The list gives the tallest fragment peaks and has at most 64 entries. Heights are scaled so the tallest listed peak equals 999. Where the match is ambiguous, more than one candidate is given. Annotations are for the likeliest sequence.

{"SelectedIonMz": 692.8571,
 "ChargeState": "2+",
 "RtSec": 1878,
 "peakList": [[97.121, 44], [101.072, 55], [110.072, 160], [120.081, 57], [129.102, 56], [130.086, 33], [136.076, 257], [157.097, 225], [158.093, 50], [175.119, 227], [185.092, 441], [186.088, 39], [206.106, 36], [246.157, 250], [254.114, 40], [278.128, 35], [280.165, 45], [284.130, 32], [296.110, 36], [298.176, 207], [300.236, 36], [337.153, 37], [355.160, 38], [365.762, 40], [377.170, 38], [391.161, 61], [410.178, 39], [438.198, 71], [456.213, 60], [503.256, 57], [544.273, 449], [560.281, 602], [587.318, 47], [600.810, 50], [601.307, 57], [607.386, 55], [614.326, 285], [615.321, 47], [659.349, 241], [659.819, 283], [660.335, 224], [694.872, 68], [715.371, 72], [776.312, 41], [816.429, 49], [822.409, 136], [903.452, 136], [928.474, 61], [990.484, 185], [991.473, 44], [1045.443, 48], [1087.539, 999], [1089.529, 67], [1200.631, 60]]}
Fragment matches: y1 175.119, y2 246.157, y6 614.326, y7 715.371, y8 816.429, y9 903.452, y10 990.484, y11 1087.539, y11++ 544.273, y12 1200.631, y12++ 600.810, b2 185.092, b3 298.176, y1-NH3 158.093, b3-H2O 280.165, a2 157.097, y12++ isotope 601.307
ID: SPIPSSTTPSPSAR
Confidence in the match: near certain, 99%
Mods: none
Elemental formula: C58H97N17O22
Error: +0.2 ppm
Protein match: PR domain zinc finger protein 1 (PRDM1, O75626)
Position in protein: 327-340
Taxon: Homo sapiens
Measured neutral mass: 1383.700 Da

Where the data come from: The sample under study is from Homo sapiens. Peptides were generated by digestion with trypsin. The technique used to fragment the peptides was HCD.